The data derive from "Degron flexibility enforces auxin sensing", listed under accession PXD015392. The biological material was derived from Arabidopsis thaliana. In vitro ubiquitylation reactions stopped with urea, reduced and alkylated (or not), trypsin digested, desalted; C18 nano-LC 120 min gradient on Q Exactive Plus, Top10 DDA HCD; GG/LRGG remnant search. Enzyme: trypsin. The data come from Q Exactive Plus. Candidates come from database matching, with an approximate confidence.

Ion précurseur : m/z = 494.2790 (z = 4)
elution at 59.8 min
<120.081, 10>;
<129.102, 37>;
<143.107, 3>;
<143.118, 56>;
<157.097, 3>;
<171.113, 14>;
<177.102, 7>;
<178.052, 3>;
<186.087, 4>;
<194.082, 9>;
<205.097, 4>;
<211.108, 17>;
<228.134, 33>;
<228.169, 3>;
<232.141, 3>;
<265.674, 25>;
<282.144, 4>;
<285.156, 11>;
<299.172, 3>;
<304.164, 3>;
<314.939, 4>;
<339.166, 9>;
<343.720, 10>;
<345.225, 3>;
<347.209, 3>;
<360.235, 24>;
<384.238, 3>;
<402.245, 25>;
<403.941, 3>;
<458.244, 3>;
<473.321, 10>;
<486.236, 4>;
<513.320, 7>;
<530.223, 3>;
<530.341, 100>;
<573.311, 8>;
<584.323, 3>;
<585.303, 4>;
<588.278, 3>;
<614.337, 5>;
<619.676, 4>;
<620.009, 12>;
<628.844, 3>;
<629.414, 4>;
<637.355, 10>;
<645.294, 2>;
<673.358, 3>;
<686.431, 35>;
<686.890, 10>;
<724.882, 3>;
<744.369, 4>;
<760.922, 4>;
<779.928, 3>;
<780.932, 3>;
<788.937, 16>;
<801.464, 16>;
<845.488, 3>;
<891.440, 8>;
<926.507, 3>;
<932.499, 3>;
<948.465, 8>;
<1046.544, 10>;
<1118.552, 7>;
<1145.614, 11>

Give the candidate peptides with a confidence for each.
VQGLGFVKVNMDGVGIGRK - 99%

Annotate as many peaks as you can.
120.081 F immonium, 129.102 y1-H2O, 143.118 int GL-CO, 157.097 int GV, 171.113 int GL, 177.102 int GF-CO, 186.087 int QG, 205.097 int GF, 211.108 b2-NH3, 228.134 b2, 228.169 int VK, 265.674 y5++, 285.156 b3, 299.172 int QGL, 304.164 int GFV, 343.720 y7++, 360.235 y3, 384.238 int GIGR, 458.244 y9-NH3++, 473.321 y4, 513.320 y5-NH3, 530.341 y5, 573.311 y11++, 584.323 b6-H2O, 585.303 b6-NH3, 628.844 y12-NH3++, 629.414 y6, 637.355 y12++, 673.358 b13++, 686.431 y7, 686.890 y13++, 779.928 y15-H2O++, 788.937 y15++, 801.464 y8, 845.488 y16++, 932.499 y9, 1046.544 y10, 1145.614 y11

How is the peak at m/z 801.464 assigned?
At m/z 801.464 the ion is y8, which denotes the last 8 residues (DGVGIGRK), charge 1+.

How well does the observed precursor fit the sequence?
From the calculated m/z, 494.2793, an error of -0.6 ppm follows.

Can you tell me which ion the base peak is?
Peak m/z 530.341 -> y5: the last 5 residues (GIGRK), charge 1+.

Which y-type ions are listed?
y3, y4, y5, y6, y7, y8, y9, y10, y11, y12, y13, y15 and y16.